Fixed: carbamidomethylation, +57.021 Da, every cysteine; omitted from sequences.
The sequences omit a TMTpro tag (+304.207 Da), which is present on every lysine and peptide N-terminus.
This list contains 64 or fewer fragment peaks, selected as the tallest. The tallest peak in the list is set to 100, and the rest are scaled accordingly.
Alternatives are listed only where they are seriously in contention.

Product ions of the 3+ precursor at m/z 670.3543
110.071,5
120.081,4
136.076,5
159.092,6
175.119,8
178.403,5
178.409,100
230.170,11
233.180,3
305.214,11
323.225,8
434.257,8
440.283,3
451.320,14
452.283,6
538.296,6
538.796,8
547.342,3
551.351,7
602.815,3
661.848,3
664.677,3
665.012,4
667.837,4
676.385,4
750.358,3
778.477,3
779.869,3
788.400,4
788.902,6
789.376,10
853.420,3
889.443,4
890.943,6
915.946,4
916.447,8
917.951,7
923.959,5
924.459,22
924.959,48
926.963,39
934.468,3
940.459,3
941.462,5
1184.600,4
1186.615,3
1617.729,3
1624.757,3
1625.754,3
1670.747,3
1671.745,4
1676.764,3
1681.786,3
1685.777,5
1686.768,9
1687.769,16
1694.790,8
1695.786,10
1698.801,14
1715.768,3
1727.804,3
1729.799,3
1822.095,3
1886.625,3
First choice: unassigned

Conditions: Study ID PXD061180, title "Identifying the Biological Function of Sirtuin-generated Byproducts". Species sampled: Homo sapiens. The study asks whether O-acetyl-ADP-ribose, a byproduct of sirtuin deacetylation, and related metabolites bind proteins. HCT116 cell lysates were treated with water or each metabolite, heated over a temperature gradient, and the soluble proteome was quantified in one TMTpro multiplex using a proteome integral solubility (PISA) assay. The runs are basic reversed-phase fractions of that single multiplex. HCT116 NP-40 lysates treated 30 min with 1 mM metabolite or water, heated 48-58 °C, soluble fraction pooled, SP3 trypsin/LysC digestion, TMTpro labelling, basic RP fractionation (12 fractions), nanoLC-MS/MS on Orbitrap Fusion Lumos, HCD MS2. The sample: strain: HCT116; material: cell lysate; extract: soluble fraction after 48-58 °C heat gradient; multiplexed treatments: water control, O-acetyl-ADP-ribose, ADP-ribose, nicotinamide, NAD, AMP (1 mM each). Proteins were subjected to digestion with trypsin. Which instrument and fragmentation? Orbitrap Fusion Lumos and HCD.